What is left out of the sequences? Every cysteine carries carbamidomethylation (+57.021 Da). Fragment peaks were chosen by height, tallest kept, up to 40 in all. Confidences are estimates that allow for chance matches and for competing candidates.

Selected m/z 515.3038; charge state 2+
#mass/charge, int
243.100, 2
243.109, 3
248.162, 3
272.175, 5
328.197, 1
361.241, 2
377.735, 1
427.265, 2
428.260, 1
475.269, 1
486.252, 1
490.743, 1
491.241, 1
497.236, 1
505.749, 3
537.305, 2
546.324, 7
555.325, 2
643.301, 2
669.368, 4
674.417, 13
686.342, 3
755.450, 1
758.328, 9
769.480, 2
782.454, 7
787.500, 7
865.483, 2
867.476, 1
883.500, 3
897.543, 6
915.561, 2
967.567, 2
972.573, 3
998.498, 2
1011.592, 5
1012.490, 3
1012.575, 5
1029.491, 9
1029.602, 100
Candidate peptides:
1. GGQIKANLTK | firm
Modified residues: none
Elemental formula: C44H80N14O14
Error: -4.7 ppm
Bonds covered: 9 of 9
Neutral mass: 1028.593 Da
Order not shown by the fragments: none
Fragment matches: {"243.11": "b3", "248.16": "y2", "361.24": "y3", "427.27": "internal-GQIK", "537.31": "b6-18", "546.32": "y5", "555.33": "b6", "669.37": "b7", "674.42": "y6", "769.48": "y7-18", "782.45": "b8", "787.50": "y7", "865.48": "b9-18", "883.50": "b9", "897.54": "y8-18", "915.56": "y8", "972.57": "y9", "1029.60": "precursor"}

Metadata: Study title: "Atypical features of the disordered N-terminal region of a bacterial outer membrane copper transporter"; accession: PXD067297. Sample species: Caulobacter vibrioides NA1000. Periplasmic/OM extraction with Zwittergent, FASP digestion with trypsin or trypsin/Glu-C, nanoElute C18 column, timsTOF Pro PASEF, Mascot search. Recorded for this sample: strain: NA1000; medium: PYE. Cleavage enzyme: trypsin. Instrument | timsTOF Pro.